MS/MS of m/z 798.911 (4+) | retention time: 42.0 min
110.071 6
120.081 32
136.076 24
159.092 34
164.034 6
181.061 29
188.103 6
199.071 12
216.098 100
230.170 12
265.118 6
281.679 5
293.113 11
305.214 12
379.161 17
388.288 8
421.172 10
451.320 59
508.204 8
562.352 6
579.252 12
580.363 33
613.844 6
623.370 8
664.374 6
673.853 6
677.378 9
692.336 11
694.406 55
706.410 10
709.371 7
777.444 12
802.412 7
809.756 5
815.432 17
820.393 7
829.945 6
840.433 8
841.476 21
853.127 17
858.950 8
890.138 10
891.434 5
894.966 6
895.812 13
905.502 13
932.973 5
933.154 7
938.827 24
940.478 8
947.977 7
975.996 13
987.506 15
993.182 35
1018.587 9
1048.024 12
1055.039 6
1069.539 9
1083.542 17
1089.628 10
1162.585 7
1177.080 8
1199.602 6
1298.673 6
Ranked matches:
* SQYEQLAEQNRK(tmtpro)DAEAWFNEK(tmtpro) (0.99)
Chemical formula: C128[13C]14H216N34[15N]4O45; Calculated mass: 3191.6133 Da; Share of listed intensity explained: 66%; Organism: Homo sapiens
Assigned peaks: 451.320 [y1+] | 580.363 [y2+] | 694.406 [y3+] | 841.476 [y4+] | 1298.673 [y8+] | 815.432 [y15+++] | 853.127 [y16+++] | 895.812 [y17+++] | 938.827 [y18+++] | 993.182 [y19+++] | 216.098 [b2+] | 379.161 [b3+] | 508.204 [b4+] | 947.977 [b13++] | 1048.024 [b15++] | 1083.542 [b16++] | 562.352 [y2-H2O+] | 281.679 [y2-H2O++] | 677.378 [y3-NH3+] | 199.071 [b2-NH3+] | 188.103 [a2+] | 265.118 [YE-CO internal] | 293.113 [YE internal] | 421.172 [QYE internal] | 120.081 [F immonium] | 136.076 [Y immonium] | 159.092 [W immonium] | 305.214 [whole tag]

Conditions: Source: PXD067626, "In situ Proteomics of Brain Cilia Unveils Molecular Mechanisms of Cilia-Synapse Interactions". This sample is of Mus musculus origin. The sample: extract: streptavidin-enriched biotinylated proteins; fraction: fraction 4. Proteolysis was carried out with trypsin. Fragmentation = HCD.